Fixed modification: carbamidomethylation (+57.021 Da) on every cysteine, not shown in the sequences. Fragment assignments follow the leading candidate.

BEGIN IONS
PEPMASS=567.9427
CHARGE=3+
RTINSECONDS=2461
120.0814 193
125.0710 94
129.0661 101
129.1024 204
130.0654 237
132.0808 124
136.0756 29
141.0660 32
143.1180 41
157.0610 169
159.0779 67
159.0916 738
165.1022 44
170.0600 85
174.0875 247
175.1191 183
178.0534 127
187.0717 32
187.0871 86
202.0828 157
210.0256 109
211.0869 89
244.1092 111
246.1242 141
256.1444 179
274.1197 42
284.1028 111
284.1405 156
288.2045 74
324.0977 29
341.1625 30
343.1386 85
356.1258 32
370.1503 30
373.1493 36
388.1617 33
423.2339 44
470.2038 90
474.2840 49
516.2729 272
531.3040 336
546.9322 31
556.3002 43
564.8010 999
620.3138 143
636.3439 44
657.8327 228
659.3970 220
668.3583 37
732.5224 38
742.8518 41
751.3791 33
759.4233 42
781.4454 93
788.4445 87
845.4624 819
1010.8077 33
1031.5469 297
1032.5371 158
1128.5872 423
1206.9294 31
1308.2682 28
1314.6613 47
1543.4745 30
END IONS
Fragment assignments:
* 175.1191 = y1
* 288.2045 = y2
* 474.2840 = y3
* 531.3040 = y4
* 659.3970 = y5
* 788.4445 = y6
* 845.4624 = y7
* 423.2339 = y7++
* 1031.5469 = y8
* 516.2729 = y8++
* 1128.5872 = y9
* 564.8010 = y9++
* 1314.6613 = y11
* 657.8327 = y11++
* 202.0828 = b2
* 388.1617 = b3
* 620.3138 = y10-H2O++
* 370.1503 = b3-H2O
* 174.0875 = a2
* 159.0779 = int GE-CO
* 187.0717 = int GE
* 244.1092 = int WG
* 246.1242 = int SW-CO
* 256.1444 = int PW-CO
* 274.1197 = int SW
* 284.1405 = int PW
* 341.1625 = int PWG
* 373.1493 = int WGE
* 470.2038 = int WGEP
* 159.0916 = imm. W
Top hit: NSWGEPWGEKGWLR
P(correct): 99%
Modified residues: none
Molecular formula: C79H108N22O21
Explained intensity: 70%
Backbone bonds with an ion: 11 of 13
Neutral mass: 1700.806 Da
Order taken from the database: N1-S2, G4-E5

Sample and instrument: The sample comes from Salmo salar. Skin mucus soluble protein (20 µg in PBS, pH 8 with ammonium bicarbonate) digested with trypsin overnight; nanoLC (Ultimate 3000) coupled to Q Exactive LC-MS/MS; MaxQuant label-free (MaxLFQ) quantification against salmon proteome. Conditions of this sample: material: skin mucus; time: 7 weeks of feeding. Digestion enzyme: trypsin. Setup: Q Exactive, HCD.